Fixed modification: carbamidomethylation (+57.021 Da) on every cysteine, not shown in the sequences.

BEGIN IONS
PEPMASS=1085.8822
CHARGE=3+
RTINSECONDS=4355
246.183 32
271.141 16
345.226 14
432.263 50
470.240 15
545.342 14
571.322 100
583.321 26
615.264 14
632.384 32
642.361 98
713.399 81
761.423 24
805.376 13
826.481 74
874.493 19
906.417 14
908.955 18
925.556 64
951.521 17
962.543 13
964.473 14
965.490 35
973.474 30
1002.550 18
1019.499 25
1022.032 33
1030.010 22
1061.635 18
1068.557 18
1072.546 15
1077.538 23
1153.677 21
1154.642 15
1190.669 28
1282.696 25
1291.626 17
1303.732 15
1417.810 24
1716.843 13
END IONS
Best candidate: AAQAAGICYITSTFASCSLEDIVIAAPEGLR
Confidence: 0.90
Modified residues: only the fixed ones; Formula: C141H227N37O47S2; Calculated monoisotopic mass: 3254.5952 Da; Error: +9.1 ppm; Matched intensity: 53%; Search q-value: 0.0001; Source protein: 2-Hydroxyacid oxidase 2 (HAO2, Q9NYQ3); Residues: 95-125; Stretches of unproven order: A1-Q3, A4-G6, C8-Y9, T11-L19, D21-I22, P27-E28, G29-R31
Annotated peaks:
271.141,b3
345.226,y3
470.240,b6
571.322,y5
583.321,b7
642.361,y6
713.399,y7
826.481,y8
906.417,b9
925.556,y9
965.490,y18-H2O 2+
1019.499,b10
1153.677,y11
1282.696,y12

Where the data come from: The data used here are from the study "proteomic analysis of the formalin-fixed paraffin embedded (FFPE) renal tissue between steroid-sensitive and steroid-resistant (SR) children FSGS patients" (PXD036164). Species of origin: Homo sapiens. Conditions of this sample: material: kidney biopsy, formalin-fixed paraffin-embedded; clinical group: focal segmental glomerulosclerosis (children). Digestion enzyme: trypsin. Data were collected with HCD fragmentation on Q Exactive HF.